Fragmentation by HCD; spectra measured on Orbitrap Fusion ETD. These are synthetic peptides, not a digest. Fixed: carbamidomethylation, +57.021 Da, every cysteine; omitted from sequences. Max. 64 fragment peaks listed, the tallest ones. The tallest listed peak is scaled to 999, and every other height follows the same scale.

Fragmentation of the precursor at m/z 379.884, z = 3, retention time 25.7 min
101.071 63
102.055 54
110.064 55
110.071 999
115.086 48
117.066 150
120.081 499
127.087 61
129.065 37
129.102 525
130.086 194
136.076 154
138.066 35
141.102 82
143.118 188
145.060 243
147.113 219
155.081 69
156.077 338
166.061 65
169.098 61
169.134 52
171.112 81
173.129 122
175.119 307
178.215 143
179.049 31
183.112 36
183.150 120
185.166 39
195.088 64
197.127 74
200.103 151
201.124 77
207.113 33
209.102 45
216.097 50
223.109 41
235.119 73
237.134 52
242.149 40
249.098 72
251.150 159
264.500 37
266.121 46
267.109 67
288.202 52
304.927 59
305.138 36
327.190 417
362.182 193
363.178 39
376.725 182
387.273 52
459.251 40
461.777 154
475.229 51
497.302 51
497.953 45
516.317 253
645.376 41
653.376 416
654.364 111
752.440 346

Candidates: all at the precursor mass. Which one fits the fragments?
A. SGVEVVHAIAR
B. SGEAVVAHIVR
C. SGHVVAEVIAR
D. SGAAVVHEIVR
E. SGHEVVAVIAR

D. Matches among the b and y ions: 3 for A, 4 for B, 3 for C, 11 for D and 3 for E.

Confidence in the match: almost certain, 99%
Peak assignments: 175.119 = y1; 387.273 = y3; 516.317 = y4; 653.376 = y5; 327.190 = y5^2; 752.440 = y6; 376.725 = y6^2; 461.777 = y8^2; 497.302 = y9^2; 145.060 = b2; 216.097 = b3; 117.066 = a2; 101.071 = int(GA-CO); 129.065 = int(GA); 143.118 = int(AV-CO); 171.112 = int(AV); 200.103 = int(GAA); 237.134 = int(VH); 242.149 = int(AAV); 249.098 = int(HE-H2O); 267.109 = int(HE); 102.055 = imm(E); 110.071 = imm(H)